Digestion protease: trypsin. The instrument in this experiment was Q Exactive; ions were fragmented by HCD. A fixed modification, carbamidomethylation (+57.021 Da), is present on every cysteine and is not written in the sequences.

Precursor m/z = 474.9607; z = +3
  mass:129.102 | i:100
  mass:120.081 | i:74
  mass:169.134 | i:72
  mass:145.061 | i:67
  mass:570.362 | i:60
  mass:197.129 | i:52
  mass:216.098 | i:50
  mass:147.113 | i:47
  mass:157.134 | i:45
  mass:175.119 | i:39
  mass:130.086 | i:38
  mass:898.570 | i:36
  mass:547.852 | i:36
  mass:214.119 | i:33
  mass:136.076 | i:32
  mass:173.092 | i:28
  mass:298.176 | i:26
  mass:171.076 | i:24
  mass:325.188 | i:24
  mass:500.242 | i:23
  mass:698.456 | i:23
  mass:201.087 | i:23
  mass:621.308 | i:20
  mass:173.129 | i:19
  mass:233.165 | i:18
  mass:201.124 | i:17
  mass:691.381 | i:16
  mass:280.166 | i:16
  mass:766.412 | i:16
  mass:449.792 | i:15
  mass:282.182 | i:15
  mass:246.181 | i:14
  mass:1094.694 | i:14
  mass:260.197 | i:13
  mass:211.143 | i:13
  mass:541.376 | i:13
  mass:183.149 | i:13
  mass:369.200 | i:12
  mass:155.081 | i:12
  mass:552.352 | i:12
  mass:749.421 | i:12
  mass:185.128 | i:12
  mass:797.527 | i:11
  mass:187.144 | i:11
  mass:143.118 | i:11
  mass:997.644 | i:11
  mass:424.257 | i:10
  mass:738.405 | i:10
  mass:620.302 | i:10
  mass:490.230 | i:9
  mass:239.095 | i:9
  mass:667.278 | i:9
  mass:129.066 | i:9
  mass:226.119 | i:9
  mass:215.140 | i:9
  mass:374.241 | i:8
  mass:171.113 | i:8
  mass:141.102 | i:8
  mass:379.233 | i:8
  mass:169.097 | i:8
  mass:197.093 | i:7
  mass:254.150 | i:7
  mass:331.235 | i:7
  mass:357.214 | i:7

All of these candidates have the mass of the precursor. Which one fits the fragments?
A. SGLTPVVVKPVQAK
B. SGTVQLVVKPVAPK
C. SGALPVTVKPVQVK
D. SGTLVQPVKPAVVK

Choice C, SGALPVTVKPVQVK.

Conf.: 0.99
Peaks accounted for:
y1-H2O	129.102
y1-NH3	130.086
b2	145.061
y1	147.113
b3	216.098
y2	246.181
internal PVT-H2O	280.166
internal ALP	282.182
internal PVT	298.176
internal PVQ	325.188
y3-NH3	357.214
y3	374.241
internal PVQV	424.257
y8^2+	449.792
y10^2+	547.852
y5	570.362
y6	698.456
y7	797.527
y8	898.570
y9	997.644
y10	1094.694